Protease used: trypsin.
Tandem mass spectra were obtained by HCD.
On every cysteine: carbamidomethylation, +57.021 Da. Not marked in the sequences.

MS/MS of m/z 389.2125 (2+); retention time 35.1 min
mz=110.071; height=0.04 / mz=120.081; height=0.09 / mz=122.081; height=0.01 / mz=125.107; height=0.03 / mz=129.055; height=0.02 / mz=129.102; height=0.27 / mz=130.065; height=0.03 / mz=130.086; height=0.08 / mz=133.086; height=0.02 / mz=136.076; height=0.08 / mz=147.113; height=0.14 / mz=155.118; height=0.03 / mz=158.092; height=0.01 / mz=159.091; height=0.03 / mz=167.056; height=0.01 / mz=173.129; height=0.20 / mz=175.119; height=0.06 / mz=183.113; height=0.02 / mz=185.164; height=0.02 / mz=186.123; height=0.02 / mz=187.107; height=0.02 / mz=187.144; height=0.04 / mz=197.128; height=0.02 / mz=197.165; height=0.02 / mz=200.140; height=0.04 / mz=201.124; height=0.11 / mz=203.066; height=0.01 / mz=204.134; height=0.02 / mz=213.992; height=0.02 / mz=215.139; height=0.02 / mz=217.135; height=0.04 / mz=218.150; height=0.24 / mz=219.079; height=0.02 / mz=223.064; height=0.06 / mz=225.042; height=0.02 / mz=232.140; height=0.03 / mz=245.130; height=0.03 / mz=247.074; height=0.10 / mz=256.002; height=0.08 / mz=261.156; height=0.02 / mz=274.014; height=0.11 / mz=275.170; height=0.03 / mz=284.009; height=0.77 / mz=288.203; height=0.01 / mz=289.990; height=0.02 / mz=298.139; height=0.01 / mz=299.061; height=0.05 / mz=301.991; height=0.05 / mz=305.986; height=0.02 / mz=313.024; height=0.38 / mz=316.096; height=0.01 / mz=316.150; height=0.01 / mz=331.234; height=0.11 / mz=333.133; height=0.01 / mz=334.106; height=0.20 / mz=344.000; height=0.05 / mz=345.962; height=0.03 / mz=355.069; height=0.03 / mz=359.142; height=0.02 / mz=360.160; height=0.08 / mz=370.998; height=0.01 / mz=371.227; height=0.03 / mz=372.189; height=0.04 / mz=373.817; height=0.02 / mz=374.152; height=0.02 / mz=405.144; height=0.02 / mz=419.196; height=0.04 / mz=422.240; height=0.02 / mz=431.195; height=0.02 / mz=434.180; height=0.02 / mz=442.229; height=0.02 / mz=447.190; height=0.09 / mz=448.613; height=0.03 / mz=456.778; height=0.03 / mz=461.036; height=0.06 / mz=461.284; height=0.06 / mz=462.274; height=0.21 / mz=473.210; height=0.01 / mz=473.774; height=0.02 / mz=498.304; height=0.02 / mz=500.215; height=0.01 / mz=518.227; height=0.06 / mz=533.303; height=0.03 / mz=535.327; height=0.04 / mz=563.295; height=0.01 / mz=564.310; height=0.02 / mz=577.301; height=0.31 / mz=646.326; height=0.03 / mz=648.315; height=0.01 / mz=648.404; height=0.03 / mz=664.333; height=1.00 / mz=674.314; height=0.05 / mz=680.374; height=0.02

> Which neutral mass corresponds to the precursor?
Result 776.410 Da; calc: (m/z − 1.00728) × 2.

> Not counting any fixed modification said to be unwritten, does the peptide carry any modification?
The answer is no.

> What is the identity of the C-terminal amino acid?
Lysine (K).

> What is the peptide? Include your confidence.
LSDMLAK
Estimated probability: 0.99
Alternative assignments: none

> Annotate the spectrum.
y1-18 at 129.102 | y1-17 at 130.086 | y1 at 147.113 | a2 at 173.129 | b2-18 at 183.113 | y2-18 at 200.140 | b2 at 201.124 | y2 at 218.150 | b3-18 at 298.139 | internal SDM-18 at 316.096 | b3 at 316.150 | y3 at 331.234 | internal SDM at 334.106 | internal DML at 360.160 | a4 at 419.196 | internal DMLA at 431.195 | b4 at 447.190 | y4 at 462.274 | y5 at 577.301 | y6-18 at 646.326 | y6 at 664.333

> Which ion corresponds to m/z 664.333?
The signal at m/z 664.333 corresponds to y6, namely the last 6 residues (SDMLAK), charge 1+.

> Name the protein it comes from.
Pleckstrin homology domain-containing family G member 5 (PLEKHG5, O94827), residues 477 to 483.

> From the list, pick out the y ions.
y1, y2, y3, y4, y5 and y6.